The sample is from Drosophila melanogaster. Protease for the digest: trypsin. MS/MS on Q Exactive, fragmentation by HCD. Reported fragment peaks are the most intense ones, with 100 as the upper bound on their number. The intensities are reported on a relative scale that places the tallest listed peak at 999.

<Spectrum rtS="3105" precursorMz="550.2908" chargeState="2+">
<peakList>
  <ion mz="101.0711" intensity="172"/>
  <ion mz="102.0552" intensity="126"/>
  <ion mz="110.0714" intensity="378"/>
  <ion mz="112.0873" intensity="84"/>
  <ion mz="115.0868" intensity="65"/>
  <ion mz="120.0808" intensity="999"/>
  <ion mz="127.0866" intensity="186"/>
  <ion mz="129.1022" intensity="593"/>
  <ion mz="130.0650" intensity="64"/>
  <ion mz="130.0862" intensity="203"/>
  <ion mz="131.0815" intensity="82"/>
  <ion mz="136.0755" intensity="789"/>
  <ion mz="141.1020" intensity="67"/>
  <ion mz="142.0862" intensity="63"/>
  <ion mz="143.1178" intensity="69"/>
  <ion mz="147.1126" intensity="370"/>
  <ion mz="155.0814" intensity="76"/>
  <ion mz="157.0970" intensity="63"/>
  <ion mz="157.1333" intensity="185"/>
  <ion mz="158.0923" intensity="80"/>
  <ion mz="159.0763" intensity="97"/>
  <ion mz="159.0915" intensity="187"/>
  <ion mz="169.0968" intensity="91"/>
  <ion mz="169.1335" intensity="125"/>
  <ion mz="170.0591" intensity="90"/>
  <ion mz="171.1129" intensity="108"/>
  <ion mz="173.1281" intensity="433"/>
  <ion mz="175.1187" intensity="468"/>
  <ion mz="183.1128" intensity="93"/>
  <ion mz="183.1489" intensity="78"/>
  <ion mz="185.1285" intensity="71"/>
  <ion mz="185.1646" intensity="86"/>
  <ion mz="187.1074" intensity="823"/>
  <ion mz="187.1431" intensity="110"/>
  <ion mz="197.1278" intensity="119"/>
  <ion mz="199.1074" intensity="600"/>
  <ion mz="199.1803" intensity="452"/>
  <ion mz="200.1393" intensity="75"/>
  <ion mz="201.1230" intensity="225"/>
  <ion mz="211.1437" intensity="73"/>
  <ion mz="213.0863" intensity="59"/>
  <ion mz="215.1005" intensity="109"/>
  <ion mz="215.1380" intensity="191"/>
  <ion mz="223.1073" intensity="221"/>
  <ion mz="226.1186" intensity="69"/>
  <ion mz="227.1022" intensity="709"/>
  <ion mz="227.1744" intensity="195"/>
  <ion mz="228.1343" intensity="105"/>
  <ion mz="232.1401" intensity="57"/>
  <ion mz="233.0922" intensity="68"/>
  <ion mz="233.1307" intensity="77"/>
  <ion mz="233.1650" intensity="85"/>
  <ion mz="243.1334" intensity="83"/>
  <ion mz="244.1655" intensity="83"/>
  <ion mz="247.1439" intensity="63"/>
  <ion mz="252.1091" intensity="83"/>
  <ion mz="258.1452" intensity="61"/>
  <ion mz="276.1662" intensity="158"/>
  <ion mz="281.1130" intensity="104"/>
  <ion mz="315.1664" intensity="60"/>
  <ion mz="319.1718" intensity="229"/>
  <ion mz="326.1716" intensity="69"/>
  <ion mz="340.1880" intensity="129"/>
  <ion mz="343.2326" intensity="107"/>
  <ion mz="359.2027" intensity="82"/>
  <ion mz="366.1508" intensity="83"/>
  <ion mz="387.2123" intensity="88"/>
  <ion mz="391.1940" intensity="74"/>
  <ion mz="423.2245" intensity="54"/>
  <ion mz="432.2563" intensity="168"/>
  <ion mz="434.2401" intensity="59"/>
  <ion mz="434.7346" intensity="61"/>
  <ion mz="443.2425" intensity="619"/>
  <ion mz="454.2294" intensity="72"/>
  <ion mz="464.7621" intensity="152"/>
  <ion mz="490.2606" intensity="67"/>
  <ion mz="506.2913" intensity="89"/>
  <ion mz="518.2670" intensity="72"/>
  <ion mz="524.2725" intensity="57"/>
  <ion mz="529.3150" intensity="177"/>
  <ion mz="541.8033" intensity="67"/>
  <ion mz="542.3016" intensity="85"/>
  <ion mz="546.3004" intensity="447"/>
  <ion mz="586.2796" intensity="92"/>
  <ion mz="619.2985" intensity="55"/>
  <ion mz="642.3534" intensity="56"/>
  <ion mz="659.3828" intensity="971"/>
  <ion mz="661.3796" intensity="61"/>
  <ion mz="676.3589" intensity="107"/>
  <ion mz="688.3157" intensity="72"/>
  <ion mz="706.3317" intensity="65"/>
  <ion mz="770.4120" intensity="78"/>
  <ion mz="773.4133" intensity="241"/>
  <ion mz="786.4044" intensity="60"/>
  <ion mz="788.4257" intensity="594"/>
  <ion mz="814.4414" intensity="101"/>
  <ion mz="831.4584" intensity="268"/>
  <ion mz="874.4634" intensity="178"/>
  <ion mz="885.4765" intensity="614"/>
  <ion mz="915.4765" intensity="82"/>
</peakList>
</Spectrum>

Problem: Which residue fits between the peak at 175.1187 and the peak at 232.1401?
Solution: The residue matching the gap of 57.0214 is glycine (G), residue mass 57.0215.

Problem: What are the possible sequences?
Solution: DVPELNLSGR [99%]

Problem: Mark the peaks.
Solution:
- 175.12: y1
- 232.14: y2
- 319.17: y3
- 432.26: y4
- 546.30: y5
- 659.38: y6
- 788.43: y7
- 885.48: y8
- 443.24: y8^2
- 215.10: b2
- 158.09: y1-NH3
- 642.35: y6-NH3
- 770.41: y7-H2O
- 434.24: y8-H2O^2
- 187.11: a2
- 258.15: int(LSG)
- 315.17: int(NLS)
- 326.17: int(VPE)
- 340.19: int(PEL)
- 454.23: int(PELN)
- 102.06: imm. E
- 112.09: imm. R-NH3

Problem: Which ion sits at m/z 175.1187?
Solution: m/z: 175.1187 | Ion: y1 | Description: the last residue (R), charge 1+

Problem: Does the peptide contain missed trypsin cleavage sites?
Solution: None were missed.

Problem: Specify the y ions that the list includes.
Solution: y1, y2, y3, y4, y5, y6, y7 and y8.